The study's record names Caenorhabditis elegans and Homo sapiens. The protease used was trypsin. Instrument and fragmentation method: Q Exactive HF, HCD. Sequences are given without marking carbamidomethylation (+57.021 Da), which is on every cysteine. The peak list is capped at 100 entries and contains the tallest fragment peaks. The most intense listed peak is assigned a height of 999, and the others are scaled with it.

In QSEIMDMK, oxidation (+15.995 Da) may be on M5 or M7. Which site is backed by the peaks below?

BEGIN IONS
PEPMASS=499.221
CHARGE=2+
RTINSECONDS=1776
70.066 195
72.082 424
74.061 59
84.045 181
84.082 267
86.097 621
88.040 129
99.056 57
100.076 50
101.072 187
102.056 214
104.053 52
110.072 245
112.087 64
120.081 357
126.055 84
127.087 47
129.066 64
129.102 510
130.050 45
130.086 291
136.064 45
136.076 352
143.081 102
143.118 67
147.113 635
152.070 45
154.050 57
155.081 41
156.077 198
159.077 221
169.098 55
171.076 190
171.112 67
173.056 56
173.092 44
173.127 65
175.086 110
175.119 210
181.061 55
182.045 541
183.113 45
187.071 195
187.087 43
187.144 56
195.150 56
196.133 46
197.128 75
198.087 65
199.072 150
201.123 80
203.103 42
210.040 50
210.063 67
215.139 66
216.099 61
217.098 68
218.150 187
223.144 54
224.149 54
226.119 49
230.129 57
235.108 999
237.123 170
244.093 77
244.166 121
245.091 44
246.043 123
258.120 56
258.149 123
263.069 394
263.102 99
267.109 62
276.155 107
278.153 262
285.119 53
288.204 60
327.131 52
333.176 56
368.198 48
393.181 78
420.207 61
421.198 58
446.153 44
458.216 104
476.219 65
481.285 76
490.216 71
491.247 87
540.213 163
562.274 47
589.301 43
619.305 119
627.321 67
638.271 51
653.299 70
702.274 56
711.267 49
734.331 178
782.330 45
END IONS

Compatible with y2 at 278.153 and y3 at 393.181: M5. Not compatible: M7. Answer: M5 (QSEIM(+15.99)DMK).

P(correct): 99%
Annotation:
84.05 immonium E-H2O
84.08 immonium K-NH3
86.10 immonium L/I
88.04 immonium D
101.07 a1
102.06 immonium E
104.05 immonium M
129.10 y1-H2O
130.09 y1-NH3
147.11 y1
198.09 b2-H2O
199.07 b2-NH3
216.10 b2
278.15 y2
327.13 b3-H2O
393.18 y3
458.22 b4
476.22 y4-CH4SO
490.22 p-H2O++
540.21 y4
589.30 y5-CH4SO
653.30 y5
702.27 b6-H2O
782.33 y6